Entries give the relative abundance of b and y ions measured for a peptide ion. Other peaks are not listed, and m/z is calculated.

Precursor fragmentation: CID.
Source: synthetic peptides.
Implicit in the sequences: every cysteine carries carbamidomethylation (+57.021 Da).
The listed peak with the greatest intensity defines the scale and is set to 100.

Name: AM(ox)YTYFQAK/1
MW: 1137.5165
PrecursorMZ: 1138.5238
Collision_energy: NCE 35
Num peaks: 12
346.208 15 y3
382.143 6 b3
483.191 10 b4
493.277 100 y4
646.254 20 b5
656.340 61 y5
757.388 60 y6
793.323 19 b6
920.451 76 y7
921.381 40 b7
992.418 54 b8
1067.487 5 y8

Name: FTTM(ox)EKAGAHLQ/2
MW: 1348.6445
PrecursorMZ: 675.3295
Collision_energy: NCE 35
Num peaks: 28
249.123 5 b2
260.160 12 y2
350.171 1 b3
362.709 1 y7^2+
397.219 15 y3
413.194 5 b7^2+
468.257 5 y4
477.223 2 b9^2+
497.206 4 b4
500.748 9 y9^2+
525.278 16 y5
545.753 38 b10^2+
551.271 56 y10^2+
596.315 22 y6
601.795 22 y11^2+
602.295 100 b11^2+
626.249 16 b5
724.410 17 y7
754.344 7 b6
825.381 14 b7
853.453 16 y8
882.403 9 b8
953.440 12 b9
1000.488 7 y9
1090.499 22 b10
1101.536 7 y10
1202.583 5 y11
1203.583 14 b11

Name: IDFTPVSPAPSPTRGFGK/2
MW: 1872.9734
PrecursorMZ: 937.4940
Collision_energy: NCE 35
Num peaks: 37
376.187 4 b3
408.224 3 y4
473.759 5 y9^2+
477.234 6 b4
557.804 5 y11^2+
564.325 3 y5
574.287 2 b5
601.320 13 y12^2+
650.854 2 y13^2+
665.373 1 y6
673.356 4 b6
699.380 67 y14^2+
733.886 3 b14^2+
749.904 20 y15^2+
760.388 5 b7
762.426 15 y7
823.438 100 y16^2+
835.930 6 b16^2+
849.458 5 y8
857.440 2 b8
864.441 8 b17^2+
880.952 12 y17^2+
928.477 69 b9
946.510 27 y9
1017.548 8 y10
1025.530 2 b10
1112.562 3 b11
1114.600 71 y11
1201.632 44 y12
1300.701 6 y13
1310.663 1 b13
1397.754 49 y14
1466.764 4 b14
1498.801 1 y15
1645.870 2 y16
1670.854 5 b16
1727.875 3 b17

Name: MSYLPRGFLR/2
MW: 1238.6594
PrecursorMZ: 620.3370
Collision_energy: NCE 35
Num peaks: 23
175.119 7 y1
219.080 5 b2
288.203 7 y2
373.227 16 y6^2+
382.143 40 b3
403.205 2 b7^2+
429.769 23 y7^2+
435.271 9 y3
476.739 5 b8^2+
492.293 40 y4
495.227 7 b4
511.301 21 y8^2+
533.281 7 b9^2+
554.817 21 y9^2+
592.280 100 b5
648.394 5 y5
745.447 33 y6
748.381 21 b6
805.403 7 b7
858.531 5 y7
952.471 14 b8
1021.594 5 y8
1065.555 93 b9